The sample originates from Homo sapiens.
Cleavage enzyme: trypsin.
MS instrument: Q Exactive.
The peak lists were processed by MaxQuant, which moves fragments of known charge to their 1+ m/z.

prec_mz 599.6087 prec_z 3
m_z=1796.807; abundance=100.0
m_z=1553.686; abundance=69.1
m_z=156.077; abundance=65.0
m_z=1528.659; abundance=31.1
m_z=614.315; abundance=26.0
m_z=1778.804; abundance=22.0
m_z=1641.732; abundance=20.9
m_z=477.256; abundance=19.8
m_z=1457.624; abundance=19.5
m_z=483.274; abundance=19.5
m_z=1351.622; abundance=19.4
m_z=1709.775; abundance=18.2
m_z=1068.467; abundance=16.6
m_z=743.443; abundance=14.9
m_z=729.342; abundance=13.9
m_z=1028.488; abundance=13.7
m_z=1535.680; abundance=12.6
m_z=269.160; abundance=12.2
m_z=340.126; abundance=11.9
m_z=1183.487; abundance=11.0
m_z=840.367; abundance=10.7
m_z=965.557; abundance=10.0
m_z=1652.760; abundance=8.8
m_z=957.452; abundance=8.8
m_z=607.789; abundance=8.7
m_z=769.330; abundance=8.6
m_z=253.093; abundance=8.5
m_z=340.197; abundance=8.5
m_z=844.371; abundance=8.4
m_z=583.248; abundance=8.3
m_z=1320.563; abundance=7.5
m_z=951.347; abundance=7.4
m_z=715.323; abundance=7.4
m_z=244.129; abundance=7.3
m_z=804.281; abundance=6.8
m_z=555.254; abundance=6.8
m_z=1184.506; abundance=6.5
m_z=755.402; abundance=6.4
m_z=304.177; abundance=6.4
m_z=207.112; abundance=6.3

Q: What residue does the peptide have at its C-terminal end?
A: The residue is histidine (H).

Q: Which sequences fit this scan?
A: SGVSDHWALDDHHALH
Estimated confidence: very strong, 99%
Runners-up: none close

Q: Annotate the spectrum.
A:
prec 1796.807
y13 1553.686
y1 156.077
b14 1528.659
y5 614.315
b15 1641.732
y4 477.256
b13 1457.624
y11 1351.622
y15 1709.775
b10 1068.467
y6 729.342
y9 1028.488
y13-H2O 1535.680
y2 269.160
SDH internal 340.126
b11 1183.487
b8 840.367
y14 1652.760
y8 957.452
y10++ 607.789
b7 769.330
DH internal 253.093
y3 340.197
y7 844.371
b6 583.248
b12 1320.563
b3 244.129
a6 555.254

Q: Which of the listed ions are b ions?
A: b3, b6, b7, b8, b10, b11, b12, b13, b14 and b15.

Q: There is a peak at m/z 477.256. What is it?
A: The peak at m/z 477.256 belongs to y4, i.e. the last 4 residues (HALH), charge 1+.

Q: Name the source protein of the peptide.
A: Methylcrotonoyl-CoA carboxylase beta chain, mitochondrial (MCCC2, Q9HCC0), residues 270 to 285.